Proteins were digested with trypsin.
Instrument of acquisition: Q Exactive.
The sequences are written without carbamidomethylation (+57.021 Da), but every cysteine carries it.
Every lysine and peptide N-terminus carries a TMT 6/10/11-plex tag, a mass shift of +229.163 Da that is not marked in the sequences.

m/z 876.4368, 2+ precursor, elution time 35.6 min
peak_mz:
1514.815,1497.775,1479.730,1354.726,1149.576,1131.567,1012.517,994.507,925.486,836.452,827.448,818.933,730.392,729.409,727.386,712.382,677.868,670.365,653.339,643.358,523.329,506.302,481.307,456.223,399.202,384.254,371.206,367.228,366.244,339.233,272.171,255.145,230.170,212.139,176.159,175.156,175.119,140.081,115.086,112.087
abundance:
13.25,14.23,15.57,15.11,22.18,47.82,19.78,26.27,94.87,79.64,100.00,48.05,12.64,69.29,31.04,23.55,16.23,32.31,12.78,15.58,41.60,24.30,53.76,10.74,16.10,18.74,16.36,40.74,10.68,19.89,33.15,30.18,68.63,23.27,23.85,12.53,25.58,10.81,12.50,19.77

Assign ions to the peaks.
175.119 y1+ +R | 272.171 y2+ +P | 670.365 y6+ | 727.386 y7+ +G | 925.486 y9+ +PT | 367.228 b1+ +H | 523.329 b2+ +R | 255.145 y2-NH3+ | 653.339 y6-NH3+ | 994.507 y10-H3PO4+ | 1131.567 y11-H3PO4+ | 506.302 b2-NH3+ | 643.358 b3-NH3+ | 729.409 b4-H3PO4+ | 339.233 a1+ | 827.448 p-H3PO4++ | 399.202 int. PPGF | 112.087 Imm-R-NH3 | 230.170 intact tag

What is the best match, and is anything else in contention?
HRHS(ph)PTGPPGFPR (prob. 0.98)

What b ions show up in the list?
b1 and b2.

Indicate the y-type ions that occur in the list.
y1, y2, y6, y7 and y9.